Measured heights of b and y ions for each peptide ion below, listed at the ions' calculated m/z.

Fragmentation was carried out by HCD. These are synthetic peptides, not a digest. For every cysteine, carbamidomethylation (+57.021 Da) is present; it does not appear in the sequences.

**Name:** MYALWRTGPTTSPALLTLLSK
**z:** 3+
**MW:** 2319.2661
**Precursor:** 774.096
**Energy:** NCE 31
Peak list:
147.113 ... 120 (y1)
234.145 ... 400 (y2)
295.111 ... 950 (b2)
347.229 ... 270 (y3)
366.148 ... 1000 (b3)
460.313 ... 190 (y4)
478.313 ... 480 (y9²⁺)
479.232 ... 60 (b4)
521.829 ... 40 (y10²⁺)
538.771 ... 10 (b9²⁺)
561.361 ... 290 (y5)
665.312 ... 40 (b5)
674.445 ... 240 (y6)
767.380 ... 20 (b14²⁺)
787.529 ... 210 (y7)
821.413 ... 80 (b6)
828.488 ... 140 (y16²⁺)
858.566 ... 150 (y8)
921.528 ... 380 (y17²⁺)
955.619 ... 540 (y9)
978.070 ... 300 (y18²⁺)
979.482 ... 110 (b8)
1013.588 ... 690 (y19²⁺)
1042.651 ... 120 (y10)
1095.120 ... 160 (y20²⁺)
1143.698 ... 60 (y11)
1177.582 ... 50 (b10)
1244.746 ... 20 (y12)
1278.630 ... 40 (b11)
1341.799 ... 10 (y13)
1365.662 ... 90 (b12)
1499.868 ... 20 (y15)
//

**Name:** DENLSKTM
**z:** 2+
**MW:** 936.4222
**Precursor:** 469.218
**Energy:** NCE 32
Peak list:
150.058 ... 400 (y1)
245.077 ... 1000 (b2)
251.106 ... 310 (y2)
347.184 ... 20 (y6²⁺)
359.120 ... 550 (b3)
379.201 ... 390 (y3)
466.233 ... 730 (y4)
472.204 ... 100 (b4)
559.236 ... 40 (b5)
579.317 ... 280 (y5)
693.360 ... 500 (y6)
788.378 ... 110 (b7)
//

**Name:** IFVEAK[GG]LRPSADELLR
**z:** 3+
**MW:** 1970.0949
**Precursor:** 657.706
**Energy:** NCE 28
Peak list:
175.119 ... 30 (y1)
261.160 ... 270 (b2)
360.228 ... 30 (b3)
450.743 ... 20 (y8²⁺)
489.271 ... 20 (b4)
528.793 ... 20 (y9²⁺)
530.330 ... 40 (y4)
536.319 ... 30 (b8²⁺)
585.336 ... 60 (y10²⁺)
706.404 ... 70 (y11²⁺)
741.923 ... 240 (y12²⁺)
802.446 ... 20 (b6)
806.444 ... 530 (y13²⁺)
855.979 ... 1000 (y14²⁺)
900.479 ... 100 (y8)
929.513 ... 350 (y15²⁺)
//

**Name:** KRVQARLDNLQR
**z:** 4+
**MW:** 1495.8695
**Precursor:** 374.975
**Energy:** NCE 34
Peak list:
175.119 ... 1000 (y1)
192.640 ... 20 (b3²⁺)
208.634 ... 50 (y3²⁺)
303.178 ... 760 (y2)
323.198 ... 40 (b8³⁺)
329.189 ... 20 (y8³⁺)
384.272 ... 30 (b3)
416.262 ... 150 (y3)
426.780 ... 50 (b7²⁺)
456.932 ... 230 (y11³⁺)
484.293 ... 270 (b8²⁺)
493.281 ... 140 (y8²⁺)
530.305 ... 100 (y4)
541.315 ... 320 (b9²⁺)
557.310 ... 40 (y9²⁺)
597.857 ... 20 (b10²⁺)
606.844 ... 60 (y10²⁺)
//

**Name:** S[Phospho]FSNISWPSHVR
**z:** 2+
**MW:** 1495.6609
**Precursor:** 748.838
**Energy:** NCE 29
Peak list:
175.119 ... 100 (y1)
274.187 ... 50 (y2)
315.074 ... 70 (b2)
402.106 ... 30 (b3)
411.246 ... 30 (y3)
491.267 ... 20 (y8²⁺)
498.278 ... 70 (y4)
516.149 ... 40 (b4)
548.288 ... 30 (y9²⁺)
591.804 ... 90 (y10²⁺)
595.331 ... 1000 (y5)
629.233 ... 80 (b5)
665.339 ... 20 (y11²⁺)
781.410 ... 320 (y6)
868.442 ... 920 (y7)
981.526 ... 190 (y8)
1095.569 ... 160 (y9)
1182.601 ... 50 (y10)
//

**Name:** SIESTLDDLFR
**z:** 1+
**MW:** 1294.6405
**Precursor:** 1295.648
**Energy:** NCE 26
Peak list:
175.119 ... 240 (y1)
322.187 ... 40 (y2)
330.166 ... 30 (b3)
417.198 ... 20 (b4)
435.271 ... 940 (y3)
550.298 ... 1000 (y4)
665.325 ... 50 (y5)
746.357 ... 20 (b7)
778.409 ... 30 (y6)
861.384 ... 90 (b8)
879.457 ... 30 (y7)
966.489 ... 390 (y8)
974.468 ... 60 (b9)
1095.532 ... 20 (y9)
1121.536 ... 30 (b10)
//